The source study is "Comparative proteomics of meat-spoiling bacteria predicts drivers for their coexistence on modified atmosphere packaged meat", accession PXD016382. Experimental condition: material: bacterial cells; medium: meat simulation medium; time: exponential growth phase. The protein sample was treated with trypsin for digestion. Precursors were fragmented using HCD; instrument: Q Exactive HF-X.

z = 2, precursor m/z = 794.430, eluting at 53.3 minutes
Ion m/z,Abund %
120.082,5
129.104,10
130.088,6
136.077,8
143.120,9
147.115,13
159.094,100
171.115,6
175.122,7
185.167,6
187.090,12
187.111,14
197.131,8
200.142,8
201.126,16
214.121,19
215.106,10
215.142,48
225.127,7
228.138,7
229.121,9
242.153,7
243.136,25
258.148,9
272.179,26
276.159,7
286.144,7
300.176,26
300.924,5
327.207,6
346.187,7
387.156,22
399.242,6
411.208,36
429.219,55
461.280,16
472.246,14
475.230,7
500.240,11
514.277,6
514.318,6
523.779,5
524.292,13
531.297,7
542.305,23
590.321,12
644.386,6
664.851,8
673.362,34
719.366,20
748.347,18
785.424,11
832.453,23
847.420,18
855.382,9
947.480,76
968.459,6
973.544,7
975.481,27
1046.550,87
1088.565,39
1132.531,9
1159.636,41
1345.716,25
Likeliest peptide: EIWLVDIEEGKEK
Conf.: 99%
Modified residues: none; Calculated mass: 1586.8192 Da; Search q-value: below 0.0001; Observed mass: 1586.845 Da; Order taken from the database: E1-I2, G10-K11
Peak labels:
mz,ion
159.094,immonium W
1046.550,y9+
947.480,y8+
429.219,b3+
215.142,a2+
1159.636,y10+
411.208,b3-H2O+
673.362,y11++
272.179,internal IW-CO
300.176,internal IW
1345.716,y11+
243.136,b2+
542.305,b4+
832.453,y7+
719.366,y6+
201.126,internal DI-CO
461.280,y4+
187.111,internal VD-CO
524.292,b4-H2O+
147.115,y1+
590.321,y5+
785.424,precursor-H2O++
129.104,y1-H2O+
215.106,internal VD
258.148,y2-H2O+
229.121,internal DI
664.851,y11-NH3++
276.159,y2+
225.127,b2-H2O+
399.242,internal WLV
130.088,y1-NH3+
523.779,y9++